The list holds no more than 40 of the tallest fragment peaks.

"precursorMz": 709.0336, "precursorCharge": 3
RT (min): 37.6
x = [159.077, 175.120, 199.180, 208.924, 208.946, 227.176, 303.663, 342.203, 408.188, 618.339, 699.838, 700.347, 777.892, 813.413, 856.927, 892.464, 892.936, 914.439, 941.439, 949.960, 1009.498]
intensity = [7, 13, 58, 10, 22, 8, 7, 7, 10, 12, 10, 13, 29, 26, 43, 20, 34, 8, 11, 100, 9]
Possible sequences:
1) IIDASAGFDEHQRPSVNIR | 90%
Modified residues: none
Error: +3.6 ppm
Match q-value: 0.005
Neutral mass: 2124.079 Da
Peak identities:
internal AS: 159.077
y1: 175.120
a2: 199.180
b2: 227.176
b3: 342.203
y10++: 618.339
y13++: 777.892
y14++: 813.413
y15++: 856.927
y17-NH3++: 941.439
y17++: 949.960

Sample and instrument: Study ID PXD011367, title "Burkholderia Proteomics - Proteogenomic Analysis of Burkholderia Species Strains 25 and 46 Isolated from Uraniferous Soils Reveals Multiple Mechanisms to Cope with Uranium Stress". Species: Burkholderia sp. H5.7(2011). Conditions of this sample: strain: SRS-46; genome: SAMN08567954; material: cells; treatment: uranyl nitrate; dose: 1000 µM uranium; time: 1 day; medium: 4 M medium with 0.04% yeast extract. Protein cleavage by trypsin. Data were collected on Q Exactive.